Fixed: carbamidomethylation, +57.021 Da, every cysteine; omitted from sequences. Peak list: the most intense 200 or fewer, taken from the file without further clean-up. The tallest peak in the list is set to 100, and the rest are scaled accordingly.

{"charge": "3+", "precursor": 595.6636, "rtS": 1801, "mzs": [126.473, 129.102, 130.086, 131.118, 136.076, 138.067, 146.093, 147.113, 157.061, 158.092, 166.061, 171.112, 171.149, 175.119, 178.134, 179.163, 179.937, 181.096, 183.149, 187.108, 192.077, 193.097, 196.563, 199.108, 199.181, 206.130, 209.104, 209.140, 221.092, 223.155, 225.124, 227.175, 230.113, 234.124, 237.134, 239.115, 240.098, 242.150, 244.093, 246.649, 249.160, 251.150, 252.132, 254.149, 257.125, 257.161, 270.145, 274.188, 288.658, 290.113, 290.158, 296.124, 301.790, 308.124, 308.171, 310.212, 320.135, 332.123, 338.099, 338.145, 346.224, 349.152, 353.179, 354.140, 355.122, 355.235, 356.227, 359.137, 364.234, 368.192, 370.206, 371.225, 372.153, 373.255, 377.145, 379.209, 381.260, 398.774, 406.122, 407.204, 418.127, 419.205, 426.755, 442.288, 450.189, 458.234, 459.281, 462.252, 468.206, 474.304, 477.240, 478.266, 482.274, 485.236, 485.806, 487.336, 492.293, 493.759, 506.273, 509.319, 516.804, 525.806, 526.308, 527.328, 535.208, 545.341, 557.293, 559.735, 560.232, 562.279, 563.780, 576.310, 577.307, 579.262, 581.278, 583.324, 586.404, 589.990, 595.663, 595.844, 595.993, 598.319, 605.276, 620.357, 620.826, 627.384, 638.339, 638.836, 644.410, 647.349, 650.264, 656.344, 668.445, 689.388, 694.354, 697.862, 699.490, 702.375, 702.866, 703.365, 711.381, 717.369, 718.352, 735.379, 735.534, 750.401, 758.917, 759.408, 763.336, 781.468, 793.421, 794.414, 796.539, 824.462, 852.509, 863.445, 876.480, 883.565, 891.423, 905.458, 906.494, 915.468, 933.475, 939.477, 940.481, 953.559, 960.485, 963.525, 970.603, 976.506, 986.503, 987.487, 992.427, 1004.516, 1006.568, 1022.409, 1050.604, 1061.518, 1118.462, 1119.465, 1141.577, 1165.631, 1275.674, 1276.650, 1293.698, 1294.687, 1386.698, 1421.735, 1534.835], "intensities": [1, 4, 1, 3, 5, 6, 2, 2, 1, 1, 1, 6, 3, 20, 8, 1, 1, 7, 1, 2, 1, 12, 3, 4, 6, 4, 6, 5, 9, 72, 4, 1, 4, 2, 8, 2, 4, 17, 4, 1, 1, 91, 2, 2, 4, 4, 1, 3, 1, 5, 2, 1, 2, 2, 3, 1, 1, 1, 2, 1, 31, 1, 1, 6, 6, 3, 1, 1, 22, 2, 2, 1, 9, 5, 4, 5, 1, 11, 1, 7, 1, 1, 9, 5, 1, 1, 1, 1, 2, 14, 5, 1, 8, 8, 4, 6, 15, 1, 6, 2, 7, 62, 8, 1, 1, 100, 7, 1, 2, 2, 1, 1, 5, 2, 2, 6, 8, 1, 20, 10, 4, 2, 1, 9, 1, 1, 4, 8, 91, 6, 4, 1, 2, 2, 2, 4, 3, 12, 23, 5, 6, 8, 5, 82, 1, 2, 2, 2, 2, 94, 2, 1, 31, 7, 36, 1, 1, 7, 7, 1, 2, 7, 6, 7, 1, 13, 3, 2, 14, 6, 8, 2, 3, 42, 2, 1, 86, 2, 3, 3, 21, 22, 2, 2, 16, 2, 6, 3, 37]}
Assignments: 175.12 y1, 274.19 y2, 373.26 y3, 474.30 y4, 545.34 y5, 644.41 y6, 781.47 y7, 852.51 y8, 426.76 y8++, 953.56 y9, 1050.60 y10, 525.81 y10++, 1165.63 y11, 583.32 y11++, 1293.70 y12, 647.35 y12++, 711.38 y13++, 1534.84 y14, 824.46 y15++, 251.15 b2, 364.23 b3, 492.29 b4, 246.65 b4++, 620.36 b5, 735.38 b6, 368.19 b6++, 933.48 b8, 1004.52 b9, 1141.58 b10, 620.83 b11++, 656.34 b12++, 158.09 y1-NH3, 257.16 y2-NH3, 356.23 y3-NH3, 527.33 y5-H2O, 627.38 y6-NH3, 516.80 y10-H2O++, 1275.67 y12-H2O, 638.34 y12-H2O++, 638.84 y12-NH3++, 702.38 y13-H2O++, 702.87 y13-NH3++, 758.92 y14-H2O++, 759.41 y14-NH3++, 346.22 b3-H2O, 717.37 b6-H2O, 718.35 b6-NH3, 915.47 b8-H2O, 458.23 b8-H2O++, 986.50 b9-H2O, 987.49 b9-NH3, 493.76 b9-H2O++, 697.86 b13-H2O++, 223.16 a2, 589.99 parent-NH3+++, 595.66 parent+++, 171.11 int(VA), 181.10 int(PT-H2O), 199.11 int(PT), 199.18 int(LI-CO), 209.10 int(AH), 209.14 int(HV-CO), 227.18 int(LI), 237.13 int(HV), 242.15 int(IQ), 244.09 int(QD), 252.13 int(PTA-H2O), 257.13 int(QQ), 270.15 int(PTA), 308.17 int(AHV), 355.24 int(LIQ), 370.21 int(IQQ), 372.15 int(QQD), 379.21 int(AHVA), 407.20 int(PTAH), 485.24 int(IQQD), 506.27 int(PTAHV), 577.31 int(PTAHVA), 526.31 y10++ isotope, 595.99 parent+++ isotope, 703.37 y13-NH3++ isotope
Candidates: {"HLIQQDPTAHVATVVR": "99%"}
Calculated mass: 1783.9693 Da; Error: -0.2 ppm; Matched intensity: 79%; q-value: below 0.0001; Protein match: Clathrin/coatomer adaptor adaptin-like N-terminal domain-containing protein (SMACR_04690, A0A8S8ZTF2); Species: Sordaria macrospora; Precursor neutral mass: 1783.969 Da
Looks chimeric with: GYSSPIVALRK (2+, m/z 595.85): 147.11 y1, 221.09 b2, 308.12 b3, 487.34 y4, 586.40 y5, 699.49 y6, 796.54 y7, 970.60 y9

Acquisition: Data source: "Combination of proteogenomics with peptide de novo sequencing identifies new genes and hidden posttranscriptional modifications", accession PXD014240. The analysed material came from Sordaria macrospora. Experimental condition: strain: R19027 (wild type); genotype: wild type; genome: PRJNA391581; material: mycelium; time: 7 days; medium: BMM liquid medium; method: trypsin digestion, pH 8. Proteolytic enzyme: trypsin.